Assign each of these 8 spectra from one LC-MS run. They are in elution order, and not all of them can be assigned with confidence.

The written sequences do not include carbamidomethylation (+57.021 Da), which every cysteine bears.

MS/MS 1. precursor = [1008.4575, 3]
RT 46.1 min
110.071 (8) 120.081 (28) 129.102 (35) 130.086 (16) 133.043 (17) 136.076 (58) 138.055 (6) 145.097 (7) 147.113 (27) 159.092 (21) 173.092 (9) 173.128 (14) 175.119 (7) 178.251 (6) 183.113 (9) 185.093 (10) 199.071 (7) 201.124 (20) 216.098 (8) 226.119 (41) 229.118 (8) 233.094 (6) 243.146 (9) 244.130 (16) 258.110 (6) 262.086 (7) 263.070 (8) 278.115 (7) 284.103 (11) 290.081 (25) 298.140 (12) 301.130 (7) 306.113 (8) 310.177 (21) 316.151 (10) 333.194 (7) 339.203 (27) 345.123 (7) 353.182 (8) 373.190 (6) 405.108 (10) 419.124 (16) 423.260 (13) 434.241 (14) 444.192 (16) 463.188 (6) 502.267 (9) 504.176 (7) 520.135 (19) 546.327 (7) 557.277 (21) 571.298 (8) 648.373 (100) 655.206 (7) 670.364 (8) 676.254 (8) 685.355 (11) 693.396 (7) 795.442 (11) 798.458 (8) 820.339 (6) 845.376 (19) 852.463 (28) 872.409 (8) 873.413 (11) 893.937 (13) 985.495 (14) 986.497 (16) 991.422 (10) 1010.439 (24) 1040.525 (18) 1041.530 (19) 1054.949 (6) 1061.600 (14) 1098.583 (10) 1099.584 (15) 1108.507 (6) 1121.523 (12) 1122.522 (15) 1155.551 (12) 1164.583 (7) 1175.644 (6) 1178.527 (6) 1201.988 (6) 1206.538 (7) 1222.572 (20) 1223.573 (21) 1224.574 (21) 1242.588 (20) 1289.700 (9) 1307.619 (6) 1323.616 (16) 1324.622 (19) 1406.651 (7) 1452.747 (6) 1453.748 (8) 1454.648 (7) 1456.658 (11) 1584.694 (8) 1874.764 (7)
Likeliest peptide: WNKPSCVLICEDDYSN[Deamidated]GMGFPQIYK isolated at M+1 (90%)
What each peak is: 648.373 y5, 136.076 Y immonium, 129.102 y1-H2O, 120.081 F immonium, 852.463 y7, 147.113 y1, 339.203 int(PQI), 1224.574 y11-H2O, 159.092 W immonium, 557.277 int(PSCVL), 310.177 y2, 1242.588 y11, 1041.530 y9 isotope, 520.135 int(CEDD), 1040.525 y9, 133.043 C(cam) immonium, 130.086 y1-NH3, 986.497 b8 isotope, 444.192 int(PSCV), 1099.584 b9 isotope, 985.495 b8, 423.260 y3, 1155.551 y10, 284.103 b2-NH3, 873.413 b7 isotope, 795.442 y6, 405.108 int(CED), 1098.583 b9, 502.267 int(PQIY), 872.409 b7, 670.364 int(PSCVLI), 345.123 int(PSC), 301.130 b2, 373.190 int(CVL)

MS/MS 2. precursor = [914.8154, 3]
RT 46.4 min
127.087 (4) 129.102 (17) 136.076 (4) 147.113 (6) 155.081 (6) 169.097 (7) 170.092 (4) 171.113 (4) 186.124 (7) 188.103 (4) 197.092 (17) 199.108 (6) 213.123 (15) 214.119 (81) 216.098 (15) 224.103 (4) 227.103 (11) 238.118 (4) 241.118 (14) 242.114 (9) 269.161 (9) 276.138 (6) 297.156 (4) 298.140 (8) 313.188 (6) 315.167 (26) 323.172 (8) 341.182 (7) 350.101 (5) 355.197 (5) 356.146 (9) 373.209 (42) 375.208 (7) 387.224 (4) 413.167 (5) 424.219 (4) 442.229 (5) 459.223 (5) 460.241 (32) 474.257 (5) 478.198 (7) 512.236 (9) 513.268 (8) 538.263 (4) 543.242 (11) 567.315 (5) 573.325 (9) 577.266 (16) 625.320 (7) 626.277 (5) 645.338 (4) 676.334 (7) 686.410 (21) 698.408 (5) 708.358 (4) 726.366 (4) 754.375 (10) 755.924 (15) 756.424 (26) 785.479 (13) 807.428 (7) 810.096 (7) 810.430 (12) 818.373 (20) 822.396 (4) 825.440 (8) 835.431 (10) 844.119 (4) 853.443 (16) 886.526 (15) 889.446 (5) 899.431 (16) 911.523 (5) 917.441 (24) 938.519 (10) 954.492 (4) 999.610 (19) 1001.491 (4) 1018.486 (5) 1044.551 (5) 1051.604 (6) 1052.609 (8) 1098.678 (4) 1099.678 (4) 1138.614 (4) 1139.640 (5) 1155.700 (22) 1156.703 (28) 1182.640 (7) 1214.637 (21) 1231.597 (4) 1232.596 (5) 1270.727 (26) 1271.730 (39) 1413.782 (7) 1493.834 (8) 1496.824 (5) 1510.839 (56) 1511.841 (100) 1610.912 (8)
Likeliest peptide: VNTPGSVSDM[Oxidation]KVP[Oxidation]ENGVLTVLISPEK (70%)
What each peak is: 1511.841 y14, 214.119 b2, 373.209 y3, 460.241 y4, 1156.703 y11 isotope, 756.424 y14++, 315.167 b3, 1155.700 y11, 686.410 y6, 1214.637 y23++, 999.610 y9, 197.092 b2-NH3, 129.102 y1-H2O, 216.098 int(NT), 886.526 y8, 213.123 int(VP[Oxidation]), 785.479 y7, 810.430 y23+++ isotope, 543.242 int(PGSVSD), 227.103 int(PE), 242.114 int(PGS), 573.325 y5, 1493.834 y14-H2O, 1610.912 y15, 298.140 b3-NH3, 1182.640 y23-CH4SO++, 341.182 int(PGSV), 810.096 y23+++, 375.208 int(M[Oxidation]KV), 478.198 int(SDM[Oxidation]K), 186.124 a2, 147.113 y1, 276.138 int(M[Oxidation]K), 199.108 int(TP), 155.081 int(PG), 1044.551 y19++, 1232.596 b12 isotope, 442.229 y4-H2O, 355.197 y3-H2O, 350.101 int(SDM[Oxidation]), 1231.597 b12, 297.156 b3-H2O, 127.087 int(PG-CO), 188.103 int(NT-CO), 538.263 b6-H2O, 1099.678 y10 isotope, 224.103 int(PGS-H2O), 1098.678 y10, 171.113 int(TP-CO)

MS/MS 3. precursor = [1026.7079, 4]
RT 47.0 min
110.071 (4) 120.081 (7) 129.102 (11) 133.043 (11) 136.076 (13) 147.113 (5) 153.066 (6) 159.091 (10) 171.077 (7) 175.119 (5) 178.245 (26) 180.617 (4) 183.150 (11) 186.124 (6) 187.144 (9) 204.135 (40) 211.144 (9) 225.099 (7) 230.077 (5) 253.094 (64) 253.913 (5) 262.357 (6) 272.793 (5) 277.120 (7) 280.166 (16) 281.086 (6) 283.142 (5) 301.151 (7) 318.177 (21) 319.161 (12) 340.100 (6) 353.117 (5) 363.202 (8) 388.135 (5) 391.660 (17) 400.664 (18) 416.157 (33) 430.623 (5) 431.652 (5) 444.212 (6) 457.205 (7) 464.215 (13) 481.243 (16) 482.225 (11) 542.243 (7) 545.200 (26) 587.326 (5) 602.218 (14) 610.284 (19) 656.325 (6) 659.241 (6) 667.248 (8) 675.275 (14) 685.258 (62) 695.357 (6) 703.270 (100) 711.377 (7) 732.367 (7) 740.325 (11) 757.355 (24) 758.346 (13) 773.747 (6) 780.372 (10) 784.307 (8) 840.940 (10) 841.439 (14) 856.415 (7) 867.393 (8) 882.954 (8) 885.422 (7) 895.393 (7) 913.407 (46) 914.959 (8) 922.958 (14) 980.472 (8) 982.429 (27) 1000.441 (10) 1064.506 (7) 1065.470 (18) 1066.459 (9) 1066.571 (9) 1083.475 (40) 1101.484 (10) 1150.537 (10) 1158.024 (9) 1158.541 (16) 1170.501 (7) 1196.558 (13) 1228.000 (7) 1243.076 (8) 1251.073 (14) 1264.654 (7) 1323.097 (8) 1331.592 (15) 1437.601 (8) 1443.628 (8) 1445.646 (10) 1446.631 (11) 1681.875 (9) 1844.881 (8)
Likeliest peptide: DHYEGTPLSTLNDCGQGNWDM[Dioxidation]PYRPTPLVFEYNGK (45%); DHYEGTPLSTLNDCGQGNW[Dioxidation]DMPYRPTPLVFEYNGK (40%)
These differ only in where the modification sits.
What each peak is for the leading candidate: 703.270 b6, 253.094 b2, 685.258 b6-H2O, 913.407 b8, 204.135 y2, 1083.475 b28+++, 416.157 b3, 982.429 b9-H2O, 545.200 b4, 757.355 y6, 318.177 y3, 610.284 y5, 400.664 b7++, 391.660 b7-H2O++, 481.243 y4, 1158.541 y19++, 675.275 a6, 841.439 y14++ isotope, 602.218 b5, 1251.073 y21++, 464.215 y4-NH3, 136.076 Y immonium, 1196.558 b11-H2O, 129.102 y1-H2O, 183.150 int(PL-CO), 133.043 C(cam) immonium, 740.325 y6-NH3, 840.940 y14++, 1101.484 b10, 1000.441 b9, 159.091 W immonium, 1445.646 y24++, 1066.571 y9, 211.144 int(PL), 1443.628 b13, 856.415 y7, 457.205 b8++, 1264.654 y11, 895.393 b8-H2O, 301.151 y3-NH3, 225.099 a2, 120.081 F immonium, 542.243 b10-H2O++, 1064.506 y17-NH3++, 277.120 int(FE), 444.212 int(TLND), 186.124 y2-H2O, 230.077 int(ND), 147.113 y1, 110.071 H immonium

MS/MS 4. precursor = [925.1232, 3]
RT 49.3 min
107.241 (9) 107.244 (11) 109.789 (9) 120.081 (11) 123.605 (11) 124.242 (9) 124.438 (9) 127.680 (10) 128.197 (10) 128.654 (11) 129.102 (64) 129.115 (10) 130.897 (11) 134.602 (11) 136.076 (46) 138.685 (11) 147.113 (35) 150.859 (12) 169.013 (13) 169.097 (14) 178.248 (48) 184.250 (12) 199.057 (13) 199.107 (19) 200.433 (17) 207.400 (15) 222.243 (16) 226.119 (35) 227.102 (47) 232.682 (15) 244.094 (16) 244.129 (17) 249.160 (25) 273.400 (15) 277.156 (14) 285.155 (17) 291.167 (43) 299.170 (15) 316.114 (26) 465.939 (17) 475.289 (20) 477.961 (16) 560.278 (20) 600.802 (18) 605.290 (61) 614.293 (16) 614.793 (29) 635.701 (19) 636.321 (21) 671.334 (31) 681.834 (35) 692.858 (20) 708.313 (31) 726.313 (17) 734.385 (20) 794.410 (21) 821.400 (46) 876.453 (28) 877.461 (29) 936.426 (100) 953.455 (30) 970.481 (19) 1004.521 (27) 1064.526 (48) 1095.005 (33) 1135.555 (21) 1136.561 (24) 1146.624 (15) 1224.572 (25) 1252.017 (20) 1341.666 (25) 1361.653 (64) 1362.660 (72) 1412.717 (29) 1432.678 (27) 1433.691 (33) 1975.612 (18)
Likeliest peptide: RYQEMIDKYIAPEMQAAMQAIGSK isolated at M+1 (99%)
What each peak is: 936.426 b7, 1362.660 y13 isotope, 129.102 y1-H2O, 1361.653 y13, 605.290 b9-H2O++, 1064.526 b8, 136.076 Y immonium, 821.400 b6, 291.167 y3, 147.113 y1, 1433.691 y14 isotope, 708.313 b5, 877.461 y9 isotope, 614.793 b9++ isotope, 876.453 y9, 1432.678 y14, 1004.521 y10, 1136.561 y11 isotope, 1135.555 y11, 475.289 y5, 734.385 y7, 614.293 b9++, 129.115 a1

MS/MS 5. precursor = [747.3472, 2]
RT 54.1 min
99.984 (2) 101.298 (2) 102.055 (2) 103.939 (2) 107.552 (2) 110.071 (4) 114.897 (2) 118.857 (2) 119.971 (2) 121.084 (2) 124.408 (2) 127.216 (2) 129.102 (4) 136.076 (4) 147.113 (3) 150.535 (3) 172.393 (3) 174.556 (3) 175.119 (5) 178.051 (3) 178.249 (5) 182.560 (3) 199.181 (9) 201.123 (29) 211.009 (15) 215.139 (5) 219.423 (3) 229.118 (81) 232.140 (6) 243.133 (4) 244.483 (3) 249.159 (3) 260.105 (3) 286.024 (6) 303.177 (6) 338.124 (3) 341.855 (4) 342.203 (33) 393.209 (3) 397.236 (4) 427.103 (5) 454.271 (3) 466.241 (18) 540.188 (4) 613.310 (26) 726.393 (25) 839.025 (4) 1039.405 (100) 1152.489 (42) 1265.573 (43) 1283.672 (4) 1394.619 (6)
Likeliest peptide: no peptide assigned

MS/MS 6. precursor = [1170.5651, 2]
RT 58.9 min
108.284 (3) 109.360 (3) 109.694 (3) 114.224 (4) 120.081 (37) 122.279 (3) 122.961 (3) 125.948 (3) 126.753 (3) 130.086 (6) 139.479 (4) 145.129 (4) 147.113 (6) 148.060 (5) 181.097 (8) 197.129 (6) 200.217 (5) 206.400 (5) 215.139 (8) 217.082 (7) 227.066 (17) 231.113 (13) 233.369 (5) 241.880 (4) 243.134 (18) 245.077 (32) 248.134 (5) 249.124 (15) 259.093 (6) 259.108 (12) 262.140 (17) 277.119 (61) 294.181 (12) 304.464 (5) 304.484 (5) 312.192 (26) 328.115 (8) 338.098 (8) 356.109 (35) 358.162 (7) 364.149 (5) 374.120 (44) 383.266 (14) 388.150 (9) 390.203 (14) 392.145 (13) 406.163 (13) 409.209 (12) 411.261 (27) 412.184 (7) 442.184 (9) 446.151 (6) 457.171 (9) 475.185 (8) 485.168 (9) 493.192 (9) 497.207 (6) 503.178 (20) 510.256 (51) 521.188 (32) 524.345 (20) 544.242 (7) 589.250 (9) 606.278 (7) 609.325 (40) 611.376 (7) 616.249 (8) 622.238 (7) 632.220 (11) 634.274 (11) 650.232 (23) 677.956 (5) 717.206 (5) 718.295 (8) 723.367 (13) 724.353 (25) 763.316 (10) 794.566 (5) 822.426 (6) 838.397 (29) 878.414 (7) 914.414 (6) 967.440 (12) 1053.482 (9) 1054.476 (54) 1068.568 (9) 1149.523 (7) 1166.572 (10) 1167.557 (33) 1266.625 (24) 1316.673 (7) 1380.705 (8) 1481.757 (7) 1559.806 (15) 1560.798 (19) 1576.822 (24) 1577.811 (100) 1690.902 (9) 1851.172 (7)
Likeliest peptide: EDEFELPTLVLSENS[Formyl]VTFDK (90%)
What each peak is: 1577.811 y14, 277.119 int(EF), 1054.476 y9, 510.256 y4, 374.120 b3, 609.325 y5, 120.081 F immonium, 356.109 b3-H2O, 1167.557 y10, 245.077 b2, 521.188 b4, 838.397 y7, 411.261 int(PTLV), 312.192 int(LPT), 724.353 y6, 1266.625 y11, 650.232 b5, 524.345 int(PTLVL), 503.178 b4-H2O, 1560.798 y14-H2O isotope, 243.134 int(EL), 227.066 b2-H2O, 262.140 y2, 249.124 int(TF), 1559.806 y14-H2O, 390.203 int(FEL), 231.113 int(TF-H2O), 406.163 int(EFE), 392.145 int(DEF), 259.108 int(EF-H2O), 294.181 int(LPT-H2O), 409.209 y3, 967.440 y8, 632.220 b5-H2O, 763.316 b6, 388.150 int(EFE-H2O), 493.192 a4, 1690.902 y15, 215.139 int(TL), 622.238 a5, 611.376 int(PTLVLS), 217.082 a2, 197.129 int(TL-H2O), 147.113 y1, 446.151 int(SENS[Formyl]), 130.086 y1-NH3, 364.149 int(TFD)

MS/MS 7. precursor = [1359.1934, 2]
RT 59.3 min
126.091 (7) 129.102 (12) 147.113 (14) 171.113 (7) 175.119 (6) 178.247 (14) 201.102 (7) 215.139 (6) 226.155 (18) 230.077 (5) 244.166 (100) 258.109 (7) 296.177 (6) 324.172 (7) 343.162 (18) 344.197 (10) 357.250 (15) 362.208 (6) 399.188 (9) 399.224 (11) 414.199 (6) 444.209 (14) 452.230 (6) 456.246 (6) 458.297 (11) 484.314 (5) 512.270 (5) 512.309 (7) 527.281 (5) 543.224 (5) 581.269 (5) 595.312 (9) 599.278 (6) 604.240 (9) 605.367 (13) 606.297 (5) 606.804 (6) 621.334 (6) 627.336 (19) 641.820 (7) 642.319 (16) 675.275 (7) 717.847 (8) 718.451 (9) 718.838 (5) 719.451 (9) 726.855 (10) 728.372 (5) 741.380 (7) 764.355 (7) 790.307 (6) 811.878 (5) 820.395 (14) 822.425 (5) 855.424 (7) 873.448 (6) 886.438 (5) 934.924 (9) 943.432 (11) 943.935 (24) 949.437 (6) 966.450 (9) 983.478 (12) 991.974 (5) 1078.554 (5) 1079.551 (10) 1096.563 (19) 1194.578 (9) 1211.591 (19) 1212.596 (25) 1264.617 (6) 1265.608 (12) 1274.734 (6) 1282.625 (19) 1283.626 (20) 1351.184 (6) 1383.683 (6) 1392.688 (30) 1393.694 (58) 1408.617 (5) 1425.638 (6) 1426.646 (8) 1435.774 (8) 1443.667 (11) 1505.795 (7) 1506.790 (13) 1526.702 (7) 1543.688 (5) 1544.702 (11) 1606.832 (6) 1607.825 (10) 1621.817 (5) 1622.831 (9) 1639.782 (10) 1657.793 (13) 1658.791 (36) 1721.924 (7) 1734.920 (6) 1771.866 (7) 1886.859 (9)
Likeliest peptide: no confident match

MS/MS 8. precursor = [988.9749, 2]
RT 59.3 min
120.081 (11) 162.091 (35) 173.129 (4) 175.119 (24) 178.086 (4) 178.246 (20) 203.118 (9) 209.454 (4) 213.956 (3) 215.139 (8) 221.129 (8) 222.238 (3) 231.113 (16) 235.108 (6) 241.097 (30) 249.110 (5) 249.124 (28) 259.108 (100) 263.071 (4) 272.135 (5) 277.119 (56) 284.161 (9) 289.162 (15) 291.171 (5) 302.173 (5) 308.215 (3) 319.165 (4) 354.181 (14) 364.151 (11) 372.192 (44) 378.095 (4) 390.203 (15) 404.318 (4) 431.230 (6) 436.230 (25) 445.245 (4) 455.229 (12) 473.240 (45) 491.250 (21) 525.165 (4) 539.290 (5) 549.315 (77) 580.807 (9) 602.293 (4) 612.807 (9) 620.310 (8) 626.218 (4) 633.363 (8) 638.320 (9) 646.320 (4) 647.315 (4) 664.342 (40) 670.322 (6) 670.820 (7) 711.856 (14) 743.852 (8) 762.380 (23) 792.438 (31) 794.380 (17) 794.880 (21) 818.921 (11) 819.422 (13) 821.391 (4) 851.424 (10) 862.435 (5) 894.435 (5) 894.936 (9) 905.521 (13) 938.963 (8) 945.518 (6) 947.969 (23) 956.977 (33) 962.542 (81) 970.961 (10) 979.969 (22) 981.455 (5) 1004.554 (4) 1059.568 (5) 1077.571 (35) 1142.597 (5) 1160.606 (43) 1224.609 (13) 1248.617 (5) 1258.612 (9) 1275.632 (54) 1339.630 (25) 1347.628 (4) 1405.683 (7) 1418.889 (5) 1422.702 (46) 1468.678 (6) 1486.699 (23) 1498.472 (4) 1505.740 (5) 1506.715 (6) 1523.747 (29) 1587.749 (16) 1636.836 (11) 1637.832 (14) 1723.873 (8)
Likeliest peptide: [Acetyl]-FSLTFDM[Oxidation]DGLKDLFNR (90%)
What each peak is: 259.108 b2-H2O, 962.542 y8, 549.315 y4, 277.119 b2, 1275.632 y11-CH4SO, 1422.702 y12-CH4SO, 473.240 b4-H2O, 372.192 b3-H2O, 1160.606 y10-CH4SO, 664.342 y5, 1077.571 y9, 162.091 a1, 956.977 precursor-CH4SO++, 792.438 y6, 1523.747 y13-CH4SO, 249.124 a2, 436.230 y3, 1339.630 y11, 175.119 y1, 1486.699 y12, 762.380 y13-CH4SO++, 979.969 precursor-H2O++, 794.880 y13++ isotope, 491.250 b4, 794.380 y13++, 1587.749 y13, 390.203 b3, 289.162 y2, 711.856 y12-CH4SO++, 1637.832 y14-CH4SO isotope, 905.521 y7, 1224.609 y10, 364.151 int(TFD), 120.081 F immonium, 1636.836 y14-CH4SO, 638.320 b5, 580.807 y10-CH4SO++, 284.161 int(SLT-H2O), 894.936 y15++ isotope, 612.807 y10++, 620.310 b5-H2O, 743.852 y12++, 1723.873 y15-CH4SO, 215.139 int(LT), 670.820 y11++ isotope, 670.322 y11++, 1468.678 y12-H2O, 945.518 y8-NH3, 302.173 int(SLT), 272.135 y2-NH3, 894.435 y15++, 862.435 y15-CH4SO++, 539.290 y9++, 1059.568 y9-H2O, 263.071 int(DM[Oxidation]), 525.165 int(FDM[Oxidation]D), 647.315 y5-NH3, 378.095 int(DM[Oxidation]D)

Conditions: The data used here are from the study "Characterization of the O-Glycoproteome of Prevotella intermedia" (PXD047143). Organism(s): Prevotella intermedia ATCC 25611 = DSM 20706. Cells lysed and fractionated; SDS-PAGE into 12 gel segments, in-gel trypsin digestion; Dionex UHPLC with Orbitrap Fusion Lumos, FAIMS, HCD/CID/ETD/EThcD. The sample: strain: ATCC 25611. The digestion used trypsin. Data acquired on Orbitrap Fusion Lumos.